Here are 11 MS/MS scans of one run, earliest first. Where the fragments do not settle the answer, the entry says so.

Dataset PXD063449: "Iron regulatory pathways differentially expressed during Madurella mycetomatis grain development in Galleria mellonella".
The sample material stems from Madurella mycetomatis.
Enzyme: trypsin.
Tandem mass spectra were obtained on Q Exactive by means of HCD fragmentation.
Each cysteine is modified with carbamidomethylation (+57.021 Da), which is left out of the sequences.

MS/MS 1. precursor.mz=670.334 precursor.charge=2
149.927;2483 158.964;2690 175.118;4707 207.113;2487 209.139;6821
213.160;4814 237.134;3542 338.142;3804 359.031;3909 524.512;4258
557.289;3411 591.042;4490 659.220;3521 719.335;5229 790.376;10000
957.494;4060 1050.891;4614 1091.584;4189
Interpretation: VLAEHATAENER
Probability correct: 85%
Alternatives: something unlisted [15%]
PTMs: none; Matched intensity: 31%
Matched peaks:
mz,ion
175.118,y1
719.335,y6
790.376,y7
213.160,b2

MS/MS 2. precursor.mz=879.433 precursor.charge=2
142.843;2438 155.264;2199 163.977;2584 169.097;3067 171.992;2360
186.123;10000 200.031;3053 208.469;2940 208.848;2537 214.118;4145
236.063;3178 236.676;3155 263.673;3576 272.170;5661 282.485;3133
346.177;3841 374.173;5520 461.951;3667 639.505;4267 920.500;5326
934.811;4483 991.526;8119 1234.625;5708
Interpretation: no peptide assigned

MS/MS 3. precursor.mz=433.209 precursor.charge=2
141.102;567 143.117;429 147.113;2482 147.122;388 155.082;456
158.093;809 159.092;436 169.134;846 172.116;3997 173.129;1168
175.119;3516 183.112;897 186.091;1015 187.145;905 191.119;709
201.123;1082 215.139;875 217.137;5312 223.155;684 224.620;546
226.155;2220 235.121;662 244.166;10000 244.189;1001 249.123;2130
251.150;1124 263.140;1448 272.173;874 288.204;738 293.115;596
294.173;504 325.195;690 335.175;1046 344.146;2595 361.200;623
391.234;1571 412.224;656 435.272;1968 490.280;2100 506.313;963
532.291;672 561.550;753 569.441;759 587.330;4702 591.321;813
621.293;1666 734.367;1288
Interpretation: MLDDFPK
Probability correct: 85%
Alternatives: something unlisted [15%]
PTMs: none; Matched intensity: 38%
Matched peaks:
mz,ion
147.113,y1
244.166,y2
391.234,y3
621.293,y5
734.367,y6
226.155,y2-H2O
217.137,a2
344.146,int LDD

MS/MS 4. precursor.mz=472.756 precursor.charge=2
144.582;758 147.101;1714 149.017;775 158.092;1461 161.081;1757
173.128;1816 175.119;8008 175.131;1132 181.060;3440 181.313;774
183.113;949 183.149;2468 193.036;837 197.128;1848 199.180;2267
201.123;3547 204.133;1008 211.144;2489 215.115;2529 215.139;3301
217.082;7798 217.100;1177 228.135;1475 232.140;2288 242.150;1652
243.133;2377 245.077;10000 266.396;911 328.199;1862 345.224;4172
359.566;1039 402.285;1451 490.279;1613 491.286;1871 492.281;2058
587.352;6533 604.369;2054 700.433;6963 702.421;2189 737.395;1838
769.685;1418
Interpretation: DELLEIGR
Probability correct: 75%
Alternatives: something unlisted [25%]
Matched peaks:
mz,ion
175.119,y1
232.140,y2
345.224,y3
587.352,y5
700.433,y6
245.077,b2
158.092,y1-NH3
215.115,y2-NH3
328.199,y3-NH3
217.082,a2
215.139,int EL-CO
243.133,int EL

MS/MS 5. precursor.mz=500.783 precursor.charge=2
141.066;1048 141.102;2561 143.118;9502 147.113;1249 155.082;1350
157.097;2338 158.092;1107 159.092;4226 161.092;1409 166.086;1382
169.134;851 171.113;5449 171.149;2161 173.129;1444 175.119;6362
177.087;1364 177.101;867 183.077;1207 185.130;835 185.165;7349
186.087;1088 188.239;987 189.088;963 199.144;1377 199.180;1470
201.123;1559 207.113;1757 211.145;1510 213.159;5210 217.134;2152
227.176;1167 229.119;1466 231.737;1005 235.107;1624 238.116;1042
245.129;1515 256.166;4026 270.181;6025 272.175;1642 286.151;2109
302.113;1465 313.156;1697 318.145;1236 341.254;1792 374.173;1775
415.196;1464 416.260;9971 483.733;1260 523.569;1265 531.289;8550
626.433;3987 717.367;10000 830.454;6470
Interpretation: AVLWDLQR
Probability correct: 90%
PTMs: none; Matched intensity: 57%
Matched peaks:
mz,ion
175.119,y1
416.260,y3
531.289,y4
717.367,y5
830.454,y6
171.113,b2
158.092,y1-NH3
286.151,y2-NH3
143.118,a2
185.165,int VL-CO
201.123,int DL-CO
213.159,int VL
229.119,int DL
302.113,int WD
415.196,int LWD
159.092,imm. W

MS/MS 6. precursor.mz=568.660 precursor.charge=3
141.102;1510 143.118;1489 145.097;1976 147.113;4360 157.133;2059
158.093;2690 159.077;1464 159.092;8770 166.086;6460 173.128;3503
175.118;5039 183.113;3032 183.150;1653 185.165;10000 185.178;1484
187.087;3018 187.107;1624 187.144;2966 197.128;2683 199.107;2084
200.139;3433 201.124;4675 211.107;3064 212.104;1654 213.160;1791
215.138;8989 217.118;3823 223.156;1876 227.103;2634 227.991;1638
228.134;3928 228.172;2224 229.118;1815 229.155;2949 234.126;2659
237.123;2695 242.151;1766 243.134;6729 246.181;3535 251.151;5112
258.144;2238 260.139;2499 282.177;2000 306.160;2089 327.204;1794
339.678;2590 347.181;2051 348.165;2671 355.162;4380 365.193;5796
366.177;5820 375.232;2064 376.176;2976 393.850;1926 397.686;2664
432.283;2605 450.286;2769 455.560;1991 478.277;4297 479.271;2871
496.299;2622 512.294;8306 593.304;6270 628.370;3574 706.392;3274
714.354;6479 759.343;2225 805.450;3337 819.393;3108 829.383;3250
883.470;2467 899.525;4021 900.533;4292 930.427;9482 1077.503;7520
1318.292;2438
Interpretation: VINLHIDPEQISVVK
Probability correct: 85%
Alternatives: something unlisted [15%]
PTMs: none; Matched intensity: 17%
Matched peaks:
mz,ion
147.113,y1
246.181,y2
173.128,y3^2+
432.283,y4
899.525,y8
213.160,b2
327.204,b3
805.450,b7
228.172,y2-H2O
229.155,y2-NH3
185.165,a2
900.533,y8 isotope
Further peaks fit a co-eluting peptide: LEVTWFTDSDHSIR, 3+, precursor 569.28. Ions: y1 175.118, b2 243.134, y4 512.294, y6 714.354, y7 829.383, y8 930.427, y9 1077.503

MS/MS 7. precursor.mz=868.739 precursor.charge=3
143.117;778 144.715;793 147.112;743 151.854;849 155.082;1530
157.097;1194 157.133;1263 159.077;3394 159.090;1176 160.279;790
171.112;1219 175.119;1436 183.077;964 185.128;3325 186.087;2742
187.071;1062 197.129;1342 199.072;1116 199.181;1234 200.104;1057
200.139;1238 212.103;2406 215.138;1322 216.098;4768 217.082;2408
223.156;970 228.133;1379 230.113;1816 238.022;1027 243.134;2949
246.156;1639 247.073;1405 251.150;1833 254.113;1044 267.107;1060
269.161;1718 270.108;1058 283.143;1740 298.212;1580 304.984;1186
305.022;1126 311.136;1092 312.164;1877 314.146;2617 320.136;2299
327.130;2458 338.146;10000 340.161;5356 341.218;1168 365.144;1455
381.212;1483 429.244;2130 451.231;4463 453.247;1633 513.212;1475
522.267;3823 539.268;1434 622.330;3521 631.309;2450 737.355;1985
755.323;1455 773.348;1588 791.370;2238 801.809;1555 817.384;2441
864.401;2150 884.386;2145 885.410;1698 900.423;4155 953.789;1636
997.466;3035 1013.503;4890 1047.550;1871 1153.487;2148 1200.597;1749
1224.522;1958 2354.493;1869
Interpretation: not identified

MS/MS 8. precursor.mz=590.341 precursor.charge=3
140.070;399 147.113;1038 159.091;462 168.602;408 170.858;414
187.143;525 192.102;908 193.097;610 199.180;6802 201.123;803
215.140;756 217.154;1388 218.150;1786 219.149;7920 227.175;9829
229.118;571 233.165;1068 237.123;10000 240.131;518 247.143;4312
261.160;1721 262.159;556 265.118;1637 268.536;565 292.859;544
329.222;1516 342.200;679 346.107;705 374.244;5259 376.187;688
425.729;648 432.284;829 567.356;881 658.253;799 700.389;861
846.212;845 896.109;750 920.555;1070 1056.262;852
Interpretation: TYITEKLDLFLTIAK
Probability correct: 80%
Alternatives: something unlisted [20%]
Matched peaks:
mz,ion
147.113,y1
218.150,y2
432.284,y4
265.118,b2
201.123,y2-NH3
237.123,a2
342.200,int LDL
374.244,int LFL
376.187,int DLF

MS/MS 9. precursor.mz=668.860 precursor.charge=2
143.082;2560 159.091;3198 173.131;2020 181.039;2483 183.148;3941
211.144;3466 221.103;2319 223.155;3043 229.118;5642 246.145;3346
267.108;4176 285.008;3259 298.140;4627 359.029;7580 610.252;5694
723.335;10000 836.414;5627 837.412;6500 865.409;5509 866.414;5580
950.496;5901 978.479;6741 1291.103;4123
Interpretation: unassigned

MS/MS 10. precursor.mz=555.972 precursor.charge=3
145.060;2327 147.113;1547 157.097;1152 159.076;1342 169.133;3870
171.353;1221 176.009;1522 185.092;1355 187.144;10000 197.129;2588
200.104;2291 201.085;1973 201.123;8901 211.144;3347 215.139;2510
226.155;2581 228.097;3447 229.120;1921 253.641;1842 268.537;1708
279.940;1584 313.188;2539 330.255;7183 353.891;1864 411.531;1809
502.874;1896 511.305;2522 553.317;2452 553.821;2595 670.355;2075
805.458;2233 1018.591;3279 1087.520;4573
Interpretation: none found

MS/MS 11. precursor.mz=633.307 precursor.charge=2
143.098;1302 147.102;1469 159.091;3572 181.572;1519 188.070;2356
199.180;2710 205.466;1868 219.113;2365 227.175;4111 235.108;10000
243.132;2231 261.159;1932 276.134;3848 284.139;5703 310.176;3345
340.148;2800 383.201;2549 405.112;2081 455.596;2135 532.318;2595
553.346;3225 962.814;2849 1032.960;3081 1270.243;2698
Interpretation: no reliable match